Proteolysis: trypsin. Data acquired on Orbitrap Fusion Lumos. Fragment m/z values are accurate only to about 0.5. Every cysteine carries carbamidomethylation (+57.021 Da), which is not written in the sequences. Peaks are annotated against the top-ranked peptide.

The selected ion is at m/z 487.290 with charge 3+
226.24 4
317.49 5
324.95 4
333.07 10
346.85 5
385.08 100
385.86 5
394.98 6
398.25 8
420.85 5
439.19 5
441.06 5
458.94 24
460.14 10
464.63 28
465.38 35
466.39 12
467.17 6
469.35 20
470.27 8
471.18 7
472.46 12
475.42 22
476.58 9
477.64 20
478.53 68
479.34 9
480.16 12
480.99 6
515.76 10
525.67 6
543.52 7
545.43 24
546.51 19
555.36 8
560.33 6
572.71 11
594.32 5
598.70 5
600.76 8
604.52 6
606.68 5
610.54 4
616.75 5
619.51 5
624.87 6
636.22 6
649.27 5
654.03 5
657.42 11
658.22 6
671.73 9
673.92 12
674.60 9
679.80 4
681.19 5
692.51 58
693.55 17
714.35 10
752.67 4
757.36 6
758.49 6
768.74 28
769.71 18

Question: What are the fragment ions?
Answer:
mz,ion
543.52,y5
671.73,y6 +Q
768.74,y7 +P
385.08,y7 2+
545.43,b5
692.51,b6 +F
346.85,b6 2+
515.76,b9 2+ +PQL
572.71,b10 2+ +L
657.42,b12 2+ or y12-H2O 2+
693.55,b6 13C
769.71,y7 13C

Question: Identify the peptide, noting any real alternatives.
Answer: KLSSEFPQLLGIK (98%)

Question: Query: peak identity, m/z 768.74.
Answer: Assignment for m/z 768.74: y7, i.e. the last 7 residues (PQLLGIK), charge 1+.

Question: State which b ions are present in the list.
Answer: b5, b6, b9 and b10.